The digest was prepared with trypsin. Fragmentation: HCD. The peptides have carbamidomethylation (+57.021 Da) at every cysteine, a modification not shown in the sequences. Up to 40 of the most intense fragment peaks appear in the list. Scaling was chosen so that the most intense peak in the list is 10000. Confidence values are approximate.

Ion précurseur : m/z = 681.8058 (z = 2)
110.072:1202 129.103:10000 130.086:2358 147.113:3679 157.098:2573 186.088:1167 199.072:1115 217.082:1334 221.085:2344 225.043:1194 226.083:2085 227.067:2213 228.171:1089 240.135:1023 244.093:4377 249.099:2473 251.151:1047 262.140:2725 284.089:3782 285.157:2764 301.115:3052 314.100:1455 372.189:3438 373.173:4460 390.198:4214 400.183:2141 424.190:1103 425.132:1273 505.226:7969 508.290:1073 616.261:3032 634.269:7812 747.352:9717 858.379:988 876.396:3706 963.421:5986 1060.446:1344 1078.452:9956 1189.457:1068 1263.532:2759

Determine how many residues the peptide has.
A total of 12 residues.

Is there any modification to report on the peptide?
Yes, list deamidation on N9.

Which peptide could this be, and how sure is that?
VGQDSELEN(deam)QDK
Conf.: 0.98
Competing matches: n/a

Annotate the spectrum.
a2 (129.103) | y9 (1078.452) | y6 (747.352) | y4 (505.226) | y5 (634.269) | y8 (963.421) | y3-NH3 (373.173) | int(QD) (244.093) | y3 (390.198) | y7 (876.396) | y1 (147.113) | y3-H2O (372.189) | int(GQD) (301.115) | b6 (616.261) | b3 (285.157) | y11 (1263.532) | y2 (262.140) | b2 (157.098) | y1-NH3 (130.086) | b4 (400.183) | y9-H2O (1060.446) | int(SE) (217.082) | int(GQ) (186.088) | int(SE-H2O) (199.072) | b8 (858.379)

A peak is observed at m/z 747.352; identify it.
At m/z 747.352 the ion is y6, which denotes the last 6 residues (LENQDK), charge 1+.

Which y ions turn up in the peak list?
y1, y2, y3, y4, y5, y6, y7, y8, y9 and y11.